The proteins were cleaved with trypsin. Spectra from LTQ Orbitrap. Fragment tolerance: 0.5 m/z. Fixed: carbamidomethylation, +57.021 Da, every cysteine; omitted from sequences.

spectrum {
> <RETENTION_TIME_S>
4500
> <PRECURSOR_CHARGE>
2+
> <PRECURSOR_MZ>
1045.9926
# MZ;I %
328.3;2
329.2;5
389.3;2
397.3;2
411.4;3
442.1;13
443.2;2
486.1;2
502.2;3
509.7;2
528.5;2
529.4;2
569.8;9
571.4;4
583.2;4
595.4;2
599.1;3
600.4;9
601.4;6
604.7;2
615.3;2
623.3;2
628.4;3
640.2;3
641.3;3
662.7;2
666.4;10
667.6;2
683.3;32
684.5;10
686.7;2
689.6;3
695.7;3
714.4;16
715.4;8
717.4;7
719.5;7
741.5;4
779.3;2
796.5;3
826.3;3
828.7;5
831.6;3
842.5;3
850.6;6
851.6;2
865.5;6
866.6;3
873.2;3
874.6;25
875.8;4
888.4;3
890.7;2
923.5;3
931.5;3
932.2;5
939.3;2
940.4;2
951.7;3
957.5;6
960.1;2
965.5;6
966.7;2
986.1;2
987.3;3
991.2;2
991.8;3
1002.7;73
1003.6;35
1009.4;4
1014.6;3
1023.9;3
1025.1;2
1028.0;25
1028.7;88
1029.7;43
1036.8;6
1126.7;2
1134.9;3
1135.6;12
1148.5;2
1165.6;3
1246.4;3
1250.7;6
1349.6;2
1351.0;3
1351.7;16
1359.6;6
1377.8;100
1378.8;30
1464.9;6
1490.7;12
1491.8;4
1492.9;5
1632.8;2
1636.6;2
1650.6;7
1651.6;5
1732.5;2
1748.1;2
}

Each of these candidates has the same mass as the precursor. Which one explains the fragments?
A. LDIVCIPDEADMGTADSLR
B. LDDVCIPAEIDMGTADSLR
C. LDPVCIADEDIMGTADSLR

Candidate A, LDIVCIPDEADMGTADSLR. Compare the matched b and y ions: 17 for A, 11 for B and 5 for C.

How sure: 99%
Peaks accounted for: 689.6 is y13++, 714.4 is b6+, 715.4 is b6+ iso1, 719.5 is y7+, 850.6 is y8+, 851.6 is y8+ iso1, 965.5 is y9+, 966.7 is y9+ iso1, 1126.7 is b10+, 1148.5 is y11-NH3+, 1165.6 is y11+, 1359.6 is y13-H2O+, 1377.8 is y13+, 1378.8 is y13+ iso1, 1490.7 is y14+, 1491.8 is y14+ iso1, 1650.6 is y15+, 1651.6 is y15+ iso1